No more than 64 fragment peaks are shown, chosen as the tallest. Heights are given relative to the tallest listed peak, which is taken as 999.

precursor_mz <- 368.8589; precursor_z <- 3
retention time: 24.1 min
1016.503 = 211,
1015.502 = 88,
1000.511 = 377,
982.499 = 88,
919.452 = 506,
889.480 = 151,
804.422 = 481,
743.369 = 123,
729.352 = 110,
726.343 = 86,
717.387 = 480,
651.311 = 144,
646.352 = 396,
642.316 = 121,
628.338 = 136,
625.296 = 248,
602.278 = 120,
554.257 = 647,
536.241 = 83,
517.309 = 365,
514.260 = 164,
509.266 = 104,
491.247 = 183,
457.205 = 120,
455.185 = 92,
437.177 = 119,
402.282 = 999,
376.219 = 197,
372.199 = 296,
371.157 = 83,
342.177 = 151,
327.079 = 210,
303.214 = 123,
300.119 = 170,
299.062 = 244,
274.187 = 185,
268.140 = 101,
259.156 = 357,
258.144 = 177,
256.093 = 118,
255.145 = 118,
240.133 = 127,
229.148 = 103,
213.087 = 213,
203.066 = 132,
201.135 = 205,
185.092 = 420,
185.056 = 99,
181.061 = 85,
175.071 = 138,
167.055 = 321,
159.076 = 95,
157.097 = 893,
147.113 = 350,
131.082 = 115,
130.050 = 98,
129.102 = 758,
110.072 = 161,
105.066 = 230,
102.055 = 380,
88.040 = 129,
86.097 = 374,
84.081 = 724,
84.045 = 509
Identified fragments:
- 147.11: y1
- 376.22: y3
- 491.25: y4
- 889.48: y7
- 509.27: y8²⁺
- 372.20: b3
- 729.35: b6
- 129.10: y1-H2O
- 258.14: y2-NH3
- 602.28: y5-H2O
- 1000.51: y8-NH3
- 84.05: imm. E-H2O
- 84.08: imm. K-NH3
- 86.10: imm. L/I
- 88.04: imm. D
- 102.06: imm. E
Sequences that fit: {"SQRIEDTQK": 0.99}
Elemental formula: C44H77N15O18
Calculated mass: 1103.5571 Da
Intensity explained: 31%
Backbone bonds with an ion: 6 of 8
Source protein: Dentin sialophosphoprotein (DSPP, Q9NZW4)
Position in protein: 338-346
Organism: Homo sapiens
Order not shown by the fragments: I4-E5, T7-Q8

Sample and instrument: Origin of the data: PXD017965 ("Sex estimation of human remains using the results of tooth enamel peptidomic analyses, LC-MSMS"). Source species: Homo sapiens. The peptides under study were measured in the absence of a protease digestion step. Recorded on Q Exactive.